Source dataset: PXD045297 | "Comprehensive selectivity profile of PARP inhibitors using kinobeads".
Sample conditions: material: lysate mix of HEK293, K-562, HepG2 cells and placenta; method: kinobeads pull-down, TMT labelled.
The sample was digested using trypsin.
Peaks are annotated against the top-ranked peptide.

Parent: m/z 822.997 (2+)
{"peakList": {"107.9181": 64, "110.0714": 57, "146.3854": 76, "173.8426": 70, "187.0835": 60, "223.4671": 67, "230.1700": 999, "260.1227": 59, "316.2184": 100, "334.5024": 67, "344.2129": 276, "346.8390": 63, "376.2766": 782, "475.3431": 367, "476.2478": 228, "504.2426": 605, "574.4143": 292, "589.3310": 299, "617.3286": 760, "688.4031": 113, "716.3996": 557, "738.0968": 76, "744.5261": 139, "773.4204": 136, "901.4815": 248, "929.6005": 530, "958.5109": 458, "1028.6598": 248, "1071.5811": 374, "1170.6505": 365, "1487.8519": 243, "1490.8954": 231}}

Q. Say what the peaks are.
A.
- y1 +K[+229.1629], 376.2766
- y2 +V, 475.3431
- y3 +V, 574.4143
- y5 +GL, 744.5261
- y7 +GQ, 929.6005
- y8 +V, 1028.6598
- b1 +[+229.1629]-N, 344.2129
- b2 +C[+57.0215], 504.2426
- b3 +L, 617.3286
- b4 +V, 716.3996
- b5 +G, 773.4204
- b6 +Q, 901.4815
- b7 +G, 958.5109
- b8 +L, 1071.5811
- b9 +V, 1170.6505
- a1, 316.2184
- a2, 476.2478
- a3, 589.3310
- a4, 688.4031
- cleaved tag, 230.1700

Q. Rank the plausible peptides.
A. [+229.1629]-NC[+57.0215]LVGQGLVVK[+229.1629] (0.99)

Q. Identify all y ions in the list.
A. y1, y2, y3, y5, y7 and y8.

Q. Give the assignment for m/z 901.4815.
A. The peak at m/z 901.4815 is assigned to b6, which represents the first 6 residues (NCLVGQ), charge 1+.

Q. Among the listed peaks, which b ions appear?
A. b1, b2, b3, b4, b5, b6, b7, b8 and b9.